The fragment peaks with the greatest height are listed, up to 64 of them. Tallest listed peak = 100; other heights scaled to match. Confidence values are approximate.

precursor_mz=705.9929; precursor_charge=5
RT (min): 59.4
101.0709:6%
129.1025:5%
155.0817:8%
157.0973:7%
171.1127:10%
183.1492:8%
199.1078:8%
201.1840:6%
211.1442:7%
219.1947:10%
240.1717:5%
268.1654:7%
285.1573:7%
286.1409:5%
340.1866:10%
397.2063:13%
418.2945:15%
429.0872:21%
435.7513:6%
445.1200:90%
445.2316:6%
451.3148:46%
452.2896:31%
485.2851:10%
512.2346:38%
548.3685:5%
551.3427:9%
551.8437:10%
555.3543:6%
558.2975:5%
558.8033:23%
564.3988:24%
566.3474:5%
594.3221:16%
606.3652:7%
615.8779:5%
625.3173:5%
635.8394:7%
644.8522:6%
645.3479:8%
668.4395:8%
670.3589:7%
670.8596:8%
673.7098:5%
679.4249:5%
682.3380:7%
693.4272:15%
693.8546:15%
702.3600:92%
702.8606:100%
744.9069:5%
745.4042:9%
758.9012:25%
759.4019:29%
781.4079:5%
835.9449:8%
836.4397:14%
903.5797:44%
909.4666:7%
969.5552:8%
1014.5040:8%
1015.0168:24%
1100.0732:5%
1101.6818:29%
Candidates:
#1 [+304.2054]-IHISDVM[+15.9949]ATDLPGLEDLGVQPTPLELK[+304.2054], secure, 99%
Modifications: an iTRAQ 8-plex tag on the N-terminus, oxidation on M7 and an iTRAQ 8-plex tag on K27 | Calculated mass: 3524.9261 Da | Precursor error: +0.6 ppm | Bonds covered: 16 of 26
Assigned peaks: {"immonium Q": 101.0709, "internal-GV-CO": 129.1025, "internal-PG": 155.0817, "internal-GV": 157.0973, "internal-GL": 171.1127, "internal-LP-CO": 183.1492, "internal-PT": 199.1078, "internal-LP": 211.1442, "internal-LPG": 268.1654, "internal-GVQ": 285.1573, "internal-DLG": 286.1409, "internal-PLE": 340.1866, "internal-PGLE": 397.2063, "b1": 418.2945, "b5++": 435.7513, "y1": 451.3148, "y5++": 452.2896, "b6++": 485.2851, "internal-PGLED": 512.2346, "y7++": 551.3427, "y7++ iso1": 551.8437, "b2": 555.3543, "b7++": 558.8033, "y2": 564.3988, "b8++": 594.3221, "y8-H2O++": 606.3652, "internal-PGLEDL": 625.3173, "b9-H2O++": 635.8394, "b9++": 644.8522, "b9++ iso1": 645.3479, "b3": 668.4395, "b10++": 702.3600, "b10++ iso1": 702.8606, "b11++": 758.9012, "b11++ iso1": 759.4019, "b13++": 835.9449, "b13++ iso1": 836.4397, "y5": 903.5797, "b6": 969.5552, "b16++": 1014.5040, "y7": 1101.6818}

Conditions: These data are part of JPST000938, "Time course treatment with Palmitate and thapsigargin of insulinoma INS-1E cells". Source species: Rattus rattus. The sample: material: INS-1E insulinoma cells; strain: INS-1E. Digestion of the proteins employed trypsin. Instrument and fragmentation method: LTQ Orbitrap Velos, HCD.